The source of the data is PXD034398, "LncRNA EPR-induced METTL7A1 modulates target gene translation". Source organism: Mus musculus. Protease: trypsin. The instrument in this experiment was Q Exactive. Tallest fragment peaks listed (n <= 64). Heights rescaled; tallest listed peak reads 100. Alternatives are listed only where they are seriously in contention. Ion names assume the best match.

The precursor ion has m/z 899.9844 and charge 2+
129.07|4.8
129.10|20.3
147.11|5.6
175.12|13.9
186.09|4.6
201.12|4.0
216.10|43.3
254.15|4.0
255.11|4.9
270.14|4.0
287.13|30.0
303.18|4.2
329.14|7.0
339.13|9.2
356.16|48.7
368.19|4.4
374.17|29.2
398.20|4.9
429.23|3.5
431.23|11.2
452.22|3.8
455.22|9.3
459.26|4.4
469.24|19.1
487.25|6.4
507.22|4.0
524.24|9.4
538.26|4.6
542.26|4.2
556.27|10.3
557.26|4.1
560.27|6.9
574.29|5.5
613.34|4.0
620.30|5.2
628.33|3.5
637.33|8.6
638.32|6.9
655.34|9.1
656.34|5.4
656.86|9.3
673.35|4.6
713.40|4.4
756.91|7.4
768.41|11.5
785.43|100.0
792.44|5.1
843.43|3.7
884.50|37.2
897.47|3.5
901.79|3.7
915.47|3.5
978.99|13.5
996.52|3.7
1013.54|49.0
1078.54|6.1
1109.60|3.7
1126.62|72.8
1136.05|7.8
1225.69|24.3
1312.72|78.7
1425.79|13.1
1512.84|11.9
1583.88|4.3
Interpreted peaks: 785.43 (y_6), 1312.72 (y_11), 1126.62 (y_9), 1013.54 (y_8), 356.16 (b_4-H2O), 216.10 (b_2), 884.50 (y_7), 287.13 (b_3), 374.17 (b_4), 1225.69 (y_10), 469.24 (b_5-H2O), 175.12 (y_1), 1425.79 (y_12), 1512.84 (y_13), 768.41 (y_6-NH3), 431.23 (y_3), 556.27 (b_6-H2O), 656.86 (y_11^2), 655.34 (b_7-H2O), 756.91 (y_13^2), 560.27 (y_4), 487.25 (b_5), 574.29 (b_6), 792.44 (y_14^2), 673.35 (b_7), 186.09 (internal NA), 713.40 (y_12^2), 459.26 (a_5), 1583.88 (y_14), 542.26 (y_4-H2O), 303.18 (y_2), 557.26 (b_6-NH3), 613.34 (y_10^2), 201.12 (internal SI), 1109.60 (y_9-NH3), 429.23 (internal SVLE), 915.47 (b_9), 897.47 (b_9-H2O)
Leading candidate: TNASISVLEVPKEQQR
Reliability: 99%
Other possibilities: nothing close
PTMs: none; Calculated monoisotopic mass: 1797.9585 Da; Precursor mass error: -2.3 ppm; Backbone bonds with an ion: 13 of 15; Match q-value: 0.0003; Taxon: Mus musculus; Measured neutral mass: 1797.954 Da; Order not shown by the fragments: T1-N2, P11-K12